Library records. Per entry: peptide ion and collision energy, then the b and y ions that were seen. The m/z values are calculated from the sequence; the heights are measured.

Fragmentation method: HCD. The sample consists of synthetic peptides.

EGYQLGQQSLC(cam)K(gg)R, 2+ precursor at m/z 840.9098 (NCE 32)
175.119	80 (y1+)
187.071	50 (b2+)
350.135	70 (b3+)
417.257	60 (y2+)
478.193	100 (b4+)
577.287	160 (y3+)
591.277	20 (b5+)
602.317	20 (y9++)
666.346	20 (y10++)
690.372	100 (y4+)
747.878	20 (y11++)
777.404	320 (y5+)
905.462	290 (y6+)
1033.521	200 (y7+)
1090.542	999 (y8+)
1203.626	460 (y9+)
1331.685	50 (y10+)

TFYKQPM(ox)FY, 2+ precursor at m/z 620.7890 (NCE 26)
182.081	100 (y1+)
249.123	490 (b2+)
329.150	260 (y2+)
383.200	40 (b6++)
412.187	70 (b3+)
456.718	140 (b7++)
476.185	30 (y3+)
496.731	50 (y7++)
530.252	50 (b8++)
540.282	40 (b4+)
570.265	50 (y8++)
573.238	420 (y4+)
668.340	170 (b5+)
701.296	70 (y5+)
765.393	30 (b6+)
829.391	250 (y6+)
912.428	250 (b7+)
992.455	999 (y7+)
1059.497	60 (b8+)
1139.523	30 (y8+)

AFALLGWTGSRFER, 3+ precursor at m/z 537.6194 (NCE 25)
175.119	10 (y1+)
219.113	210 (b2+)
290.150	200 (b3+)
403.234	90 (b4+)
426.720	10 (y7++)
516.318	30 (b5+)
519.759	60 (y8++)
548.270	649 (y9++)
604.812	589 (y10++)
661.354	370 (y11++)
696.873	999 (y12++)
770.407	30 (y13++)